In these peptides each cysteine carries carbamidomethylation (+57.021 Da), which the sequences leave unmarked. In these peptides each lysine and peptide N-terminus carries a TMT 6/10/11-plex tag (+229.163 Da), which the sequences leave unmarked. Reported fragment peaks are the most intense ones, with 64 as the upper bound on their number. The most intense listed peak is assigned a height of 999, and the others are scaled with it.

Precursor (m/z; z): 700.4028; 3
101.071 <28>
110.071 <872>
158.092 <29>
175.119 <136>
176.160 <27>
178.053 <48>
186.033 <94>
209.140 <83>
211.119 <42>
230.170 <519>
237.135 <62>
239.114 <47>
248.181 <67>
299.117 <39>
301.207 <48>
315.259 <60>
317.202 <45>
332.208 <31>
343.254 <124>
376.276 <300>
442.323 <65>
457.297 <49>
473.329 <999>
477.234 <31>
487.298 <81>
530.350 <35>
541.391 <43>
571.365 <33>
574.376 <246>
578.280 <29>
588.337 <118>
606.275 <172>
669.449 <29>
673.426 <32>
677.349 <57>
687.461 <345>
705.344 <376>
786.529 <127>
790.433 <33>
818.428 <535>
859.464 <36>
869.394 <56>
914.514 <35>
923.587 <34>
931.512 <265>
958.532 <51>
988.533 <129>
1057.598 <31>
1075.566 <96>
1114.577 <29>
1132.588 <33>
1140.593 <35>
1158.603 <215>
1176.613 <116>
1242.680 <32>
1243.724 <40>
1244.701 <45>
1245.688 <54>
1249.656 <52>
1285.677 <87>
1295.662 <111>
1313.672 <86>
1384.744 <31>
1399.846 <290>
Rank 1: SCEVIIGSTHVLTPK
Posterior probability: 99%
Alternatives: nothing close
Precursor error: +0.2 ppm
Intensity explained: 75%
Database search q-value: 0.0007
Source protein: Syntaxin-binding protein 3 (STXBP3, O00186)
Position in protein: 556-570
Species: Homo sapiens
Neutral mass: 2098.187 Da
Order not shown by the fragments: none
What each peak is:
| m/z | ion |
|---|---|
| 376.276 | y1 |
| 473.329 | y2 |
| 574.376 | y3 |
| 687.461 | y4 |
| 786.529 | y5 |
| 923.587 | y6 |
| 317.202 | b1 |
| 477.234 | b2 |
| 606.275 | b3 |
| 705.344 | b4 |
| 818.428 | b5 |
| 931.512 | b6 |
| 988.533 | b7 |
| 1075.566 | b8 |
| 1176.613 | b9 |
| 1313.672 | b10 |
| 669.449 | y4-H2O |
| 1158.603 | b9-H2O |
| 1295.662 | b10-H2O |
| 578.280 | a3 |
| 677.349 | a4 |
| 790.433 | a5 |
| 1285.677 | a10 |
| 209.140 | HV-CO internal |
| 211.119 | TH-CO internal |
| 237.135 | HV internal |
| 239.114 | TH internal |
| 110.071 | Imm-H |
| 230.170 | cleaved tag |

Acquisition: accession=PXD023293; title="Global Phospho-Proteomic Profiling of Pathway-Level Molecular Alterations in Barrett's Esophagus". The sample under study is from Homo sapiens. Experimental condition: material: esophageal biopsy; multiplexed: Barrett's esophagus, paired adjacent normal and non-Barrett's control biopsies. Proteolytic enzyme: trypsin. The instrument used was Q Exactive HF-X. The peak lists were processed by MaxQuant, which moves fragments of known charge to their 1+ m/z.